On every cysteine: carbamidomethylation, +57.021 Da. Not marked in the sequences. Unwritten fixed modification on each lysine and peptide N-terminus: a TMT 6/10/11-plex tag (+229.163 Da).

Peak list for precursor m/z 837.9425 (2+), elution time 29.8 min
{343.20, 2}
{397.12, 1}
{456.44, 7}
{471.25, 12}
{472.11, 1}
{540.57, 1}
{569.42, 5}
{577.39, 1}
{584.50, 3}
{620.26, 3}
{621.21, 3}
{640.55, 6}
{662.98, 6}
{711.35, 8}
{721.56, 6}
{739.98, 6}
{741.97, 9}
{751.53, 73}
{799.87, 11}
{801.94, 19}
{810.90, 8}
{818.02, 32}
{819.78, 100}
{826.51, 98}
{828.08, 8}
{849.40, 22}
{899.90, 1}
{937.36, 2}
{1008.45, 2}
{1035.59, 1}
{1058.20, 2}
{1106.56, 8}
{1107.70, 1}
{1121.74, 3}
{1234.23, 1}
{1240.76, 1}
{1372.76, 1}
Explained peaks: 456.44 -> b2 | 471.25 -> y4 | 472.11 -> y4 isotope | 569.42 -> b3 | 620.26 -> y5-H2O | 640.55 -> b4 | 711.35 -> b5 | 751.53 -> y8-H3PO4 | 826.51 -> b6 | 849.40 -> y8 | 937.36 -> y10-H3PO4 | 1008.45 -> y11-H3PO4 | 1106.56 -> y11 or b10-H3PO4 | 1121.74 -> y12-H3PO4 | 1372.76 -> b12
Potential peptides:
- LLLAADPGGS[Phospho]PAQR (confidence 99%)
Mods: phosphorylation on S10; Elemental formula: C67[13C]4H121N19[15N]O24P; Mass error: -0.0 ppm; Share of listed intensity explained: 53%; Bonds covered: 7 of 13; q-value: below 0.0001; From protein: Alpha-tubulin N-acetyltransferase 1 (ATAT1, Q5SQI0); Position in protein: 306-319; Observed mass: 1673.870 Da; Residues whose order the peaks leave open: L1-L2, P7-S10, P11-A12, Q13-R14

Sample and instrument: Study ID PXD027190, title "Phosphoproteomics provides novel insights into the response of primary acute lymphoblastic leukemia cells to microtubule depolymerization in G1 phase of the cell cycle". Source organism: Homo sapiens. Conditions of this sample: strain: ALL-5 primary acute lymphoblastic leukemia cells; material: cells (G1 phase, elutriated); health: acute lymphoblastic leukemia; medium: Iscove's Modified Dulbecco's Medium with supplements; extract: phosphopeptide enriched (TiO2 and Fe-NTA). Digestion enzyme: trypsin. MS/MS acquired on Orbitrap Fusion Lumos. Fragment m/z values are accurate only to about 0.5.